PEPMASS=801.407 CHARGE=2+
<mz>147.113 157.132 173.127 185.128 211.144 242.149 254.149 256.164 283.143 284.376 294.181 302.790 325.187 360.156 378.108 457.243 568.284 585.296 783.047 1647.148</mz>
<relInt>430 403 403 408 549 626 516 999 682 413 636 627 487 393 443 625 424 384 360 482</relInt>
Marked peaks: 147.113 [y1]; 294.181 [y2]; 457.243 [y3]; 585.296 [y4]; 256.164 [b3]; 360.156 [internal IMD]
Suggested sequence: AAIASIMDMLQYFK [0.90]
Mods: none
Formula: C73H116N16O20S2
Calculated mass: 1600.7993 Da
Matched intensity: 34%
Protein match: Peptidase T (pepT, B4EU85)
Residues: 144-157
Protein's organism: Proteus mirabilis
Neutral mass: 1600.799 Da
Residues the ladder does not order: A1-I3, A4-L10

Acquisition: Species in the dataset: Candida albicans and Proteus mirabilis HI4320. Sample conditions: strain: HI4320; medium: KBM cell culture medium; treatment: none (unconditioned medium); time: 5 h. Protein digestion was performed with trypsin. Source instrument: Q Exactive HF.